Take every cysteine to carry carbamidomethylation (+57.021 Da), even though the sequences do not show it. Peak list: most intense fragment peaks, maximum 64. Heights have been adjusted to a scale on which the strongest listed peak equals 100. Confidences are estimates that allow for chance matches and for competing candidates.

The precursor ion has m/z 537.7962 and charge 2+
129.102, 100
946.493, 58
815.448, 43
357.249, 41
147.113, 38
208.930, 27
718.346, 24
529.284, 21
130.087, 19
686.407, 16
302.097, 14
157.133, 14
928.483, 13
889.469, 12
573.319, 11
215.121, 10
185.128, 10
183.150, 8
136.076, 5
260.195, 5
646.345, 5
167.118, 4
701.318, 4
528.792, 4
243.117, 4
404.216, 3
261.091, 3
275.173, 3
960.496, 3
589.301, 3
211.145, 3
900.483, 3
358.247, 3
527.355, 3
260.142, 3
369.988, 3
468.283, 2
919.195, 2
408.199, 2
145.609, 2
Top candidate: KMELSEPIK - 0.99
Mods: none | Mass error: -1.1 ppm | Matched intensity: 78% | Backbone bonds with an ion: 8 of 8 | Neutral mass: 1073.578 Da
Assignments:
mz,ion
129.102,y1-H2O
130.087,y1-NH3
147.113,y1
183.150,PI-CO internal
211.145,PI internal
243.117,b2-NH3
260.142,b2
260.195,y2
261.091,ME internal
357.249,y3
408.199,b7++
468.283,y4-H2O
528.792,p-H2O++
529.284,p-NH3++
573.319,y5
589.301,b5
686.407,y6
701.318,b6-NH3
718.346,b6
815.448,y7
900.483,a8
928.483,b8
946.493,y8

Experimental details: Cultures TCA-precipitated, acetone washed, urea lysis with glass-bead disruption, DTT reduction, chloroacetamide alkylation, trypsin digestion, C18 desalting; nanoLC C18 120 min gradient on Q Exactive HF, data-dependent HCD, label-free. Sample details: organism: Liquorilactobacillus hordei; strain: TMW 1.1822; material: whole culture cells; treatment: none (single culture); time: 10 hour; medium: water kefir medium. The peptides come from proteins digested with trypsin. Instrument and fragmentation method: Q Exactive HF, HCD.